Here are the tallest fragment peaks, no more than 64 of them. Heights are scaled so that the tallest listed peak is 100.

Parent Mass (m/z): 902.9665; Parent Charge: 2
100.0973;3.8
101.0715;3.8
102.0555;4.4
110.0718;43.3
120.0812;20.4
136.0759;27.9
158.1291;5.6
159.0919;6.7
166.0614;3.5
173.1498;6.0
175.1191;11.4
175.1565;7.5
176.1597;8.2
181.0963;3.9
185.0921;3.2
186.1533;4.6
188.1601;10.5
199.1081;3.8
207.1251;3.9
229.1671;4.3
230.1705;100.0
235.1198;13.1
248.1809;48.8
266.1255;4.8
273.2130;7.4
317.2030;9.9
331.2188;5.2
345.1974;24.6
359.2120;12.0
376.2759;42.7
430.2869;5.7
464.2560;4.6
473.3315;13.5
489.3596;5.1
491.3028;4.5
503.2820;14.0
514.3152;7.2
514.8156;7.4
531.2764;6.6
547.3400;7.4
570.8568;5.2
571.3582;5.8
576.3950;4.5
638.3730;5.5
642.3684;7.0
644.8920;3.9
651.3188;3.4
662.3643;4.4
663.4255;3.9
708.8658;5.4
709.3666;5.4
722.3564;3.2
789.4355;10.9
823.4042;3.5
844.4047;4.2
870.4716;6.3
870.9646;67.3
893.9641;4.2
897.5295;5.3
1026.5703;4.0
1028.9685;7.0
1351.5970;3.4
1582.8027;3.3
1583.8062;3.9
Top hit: [TMT6plex]-DWM[Oxidation]TESFSSLK[TMT6plex] 99%
Mods: a TMT 6/10/11-plex tag on the N-terminus, oxidation on M3 and a TMT 6/10/11-plex tag on K11
Chemical formula: C75[13C]8H127N15[15N]2O25S
Calculated monoisotopic mass: 1803.9119 Da
Precursor error: +3.6 ppm
Explained intensity: 46%
Order not fixed by the main ion series: M3-T4, S6-F7
Assigned peaks:
E immonium: 102.0555
F immonium: 120.0812
W immonium: 159.0919
cleaved tag: 230.1705
a1: 317.2030
b1: 345.1974
y1: 376.2759
y2: 489.3596
a2: 503.2820
b2: 531.2764
y3: 576.3950
y4: 663.4255
y10-NH3 2+: 722.3564
b5-CH4SO: 844.4047
parent-CH4SO 2+: 870.9646
parent-H2O 2+: 893.9641
y6: 897.5295
y7: 1026.5703

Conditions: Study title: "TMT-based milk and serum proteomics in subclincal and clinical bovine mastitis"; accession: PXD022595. Origin (species): Bos taurus. BCA protein assay; 35 µg protein reduced (DTT), alkylated (IAA), acetone-precipitated, trypsin-digested; TMT sixplex labelling with pooled internal standard; DDA LC-MS/MS on Q Exactive. Sample details: material: serum. For digestion, trypsin was used. Note that the instrument was Q Exactive.